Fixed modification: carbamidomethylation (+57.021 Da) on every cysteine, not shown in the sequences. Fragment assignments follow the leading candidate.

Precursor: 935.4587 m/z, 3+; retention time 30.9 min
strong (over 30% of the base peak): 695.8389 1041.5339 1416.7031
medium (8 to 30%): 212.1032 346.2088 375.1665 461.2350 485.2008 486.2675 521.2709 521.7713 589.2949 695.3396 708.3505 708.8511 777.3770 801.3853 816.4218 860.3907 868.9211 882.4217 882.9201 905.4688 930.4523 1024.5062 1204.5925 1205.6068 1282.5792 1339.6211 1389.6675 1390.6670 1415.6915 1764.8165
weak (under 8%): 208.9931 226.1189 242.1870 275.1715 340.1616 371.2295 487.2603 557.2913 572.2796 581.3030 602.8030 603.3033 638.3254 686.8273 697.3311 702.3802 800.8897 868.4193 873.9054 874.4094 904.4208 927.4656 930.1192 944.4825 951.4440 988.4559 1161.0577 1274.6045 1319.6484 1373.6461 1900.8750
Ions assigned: 275.1715 [y2 +QK] | 346.2088 [y3 +A] | 461.2350 [y4 +D] | 589.2949 [y5 +Q] | 702.3802 [y6 +L] | 816.4218 [y7 +N] | 944.4825 [y8 +Q] | 1041.5339 [y9 +P] | 521.2709 [y9++] | 1204.5925 [y10 +Y] | 602.8030 [y10++] | 1415.6915 [y12 +PN] | 708.3505 [y12++] | 242.1870 [b2 +KL] | 371.2295 [b3 +E] | 557.2913 [b5 +DA] | 777.3770 [b7 +GY] | 905.4688 [b8 +K] | 1389.6675 [b13] | 695.3396 [b13++] | 800.8897 [b15++ +PN] | 882.4217 [b16++ +Y] | 1024.5062 [y9-NH3] | 686.8273 [b13-NH3++] | 873.9054 [b16-NH3++] | 212.1032 [internal PN] | 226.1189 [internal PQ] | 340.1616 [internal PQN] | 375.1665 [internal PNY] | 485.2008 [internal PSAND] | 581.3030 [internal PQNLQ] | 521.7713 [y9++ M+1] | 603.3033 [y10++ M+1] | 695.8389 [b13++ M+1] | 874.4094 [b16-NH3++ M+1] | 882.9201 [b16++ M+1] | 1390.6670 [b13 M+1]
First choice: KLEDAGYKPSANDPNYPQNLQDAQK
Estimated confidence: secure
Formula: C121H186N34O43
Calculated mass: 2803.3413 Da
Precursor mass error: +4.6 ppm
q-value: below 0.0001
Order not shown by the fragments: K1-L2, D4-A5, G6-Y7, P9-D13, P14-N15, Q24-K25

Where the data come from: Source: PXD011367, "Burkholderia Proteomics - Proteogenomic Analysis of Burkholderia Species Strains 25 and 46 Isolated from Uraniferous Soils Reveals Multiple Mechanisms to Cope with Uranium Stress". The sample was sourced from Burkholderia sp. H5.7(2011). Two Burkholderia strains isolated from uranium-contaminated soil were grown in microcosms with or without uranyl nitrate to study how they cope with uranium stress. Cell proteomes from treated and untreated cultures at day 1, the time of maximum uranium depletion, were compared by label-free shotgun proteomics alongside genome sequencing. Sample details: strain: SRS-46; genome: SAMN08567954; material: cells; treatment: uranyl nitrate; dose: 1000 µM uranium; time: 1 day; medium: 4 M medium with 0.04% yeast extract. Digestion protease: trypsin. Instrument | Q Exactive.